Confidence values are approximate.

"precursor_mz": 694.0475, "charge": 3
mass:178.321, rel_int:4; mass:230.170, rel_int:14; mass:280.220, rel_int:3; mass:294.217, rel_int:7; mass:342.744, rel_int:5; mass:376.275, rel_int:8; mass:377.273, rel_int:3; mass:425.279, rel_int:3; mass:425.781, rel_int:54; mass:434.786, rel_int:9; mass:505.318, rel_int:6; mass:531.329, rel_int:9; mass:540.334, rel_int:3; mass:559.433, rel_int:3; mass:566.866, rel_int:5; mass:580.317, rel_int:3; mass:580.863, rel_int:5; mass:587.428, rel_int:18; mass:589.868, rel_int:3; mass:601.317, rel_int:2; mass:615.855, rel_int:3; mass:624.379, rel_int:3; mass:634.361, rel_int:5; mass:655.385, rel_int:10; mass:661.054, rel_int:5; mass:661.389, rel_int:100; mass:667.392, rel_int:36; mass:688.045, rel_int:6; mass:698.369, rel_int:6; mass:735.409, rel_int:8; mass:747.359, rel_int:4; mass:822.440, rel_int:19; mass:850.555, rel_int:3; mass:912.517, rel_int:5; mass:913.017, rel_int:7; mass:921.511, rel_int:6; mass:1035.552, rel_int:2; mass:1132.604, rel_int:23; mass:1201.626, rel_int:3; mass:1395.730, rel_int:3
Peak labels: y1 (376.275); y2 (505.318); y3 (634.361); y4 (735.409); y5 (822.440); y6 (921.511); y7 (1035.552); y8 (1132.604); y11²⁺ (747.359); b1 (587.428); b1²⁺ (294.217); b2²⁺ (342.744); b6²⁺ (580.317); y9-H3PO4 (1201.626); y9-H3PO4²⁺ (601.317); y11-H3PO4 (1395.730); y11-H3PO4²⁺ (698.369); b4-H3PO4 (850.555); b4-H3PO4²⁺ (425.781); b6-H3PO4²⁺ (531.329); b7-H3PO4²⁺ (580.863); b8-H3PO4²⁺ (624.379); a1 (559.433); parent-H3PO4³⁺ (661.389); parent-H2O³⁺ (688.045); tag ion (230.170)
Possible sequences:
* (tmt)-K(tmt)PPS(ph)PNVSTEEK(tmt) (99%)
Chemical formula: C80[13C]12H154N18[15N]3O30P; Backbone bonds with an ion: 10 of 11; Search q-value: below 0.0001; Protein match: Type II inositol 3,4-bisphosphate 4-phosphatase (Inpp4b, Q6P1Y8); Residues: 467-478; Stretches of unproven order: P3-S4

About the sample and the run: This sample is of Mus musculus origin. Experimental condition: strain: C57BL/6J; material: quadriceps muscle; extract: TiO2 phosphopeptide enrichment (acetyl-lysine flow-through); sex: female; mixed groups: young, aged, aged + Corylin, pooled reference. Cleaved with trypsin. Data acquired on Orbitrap Fusion Lumos.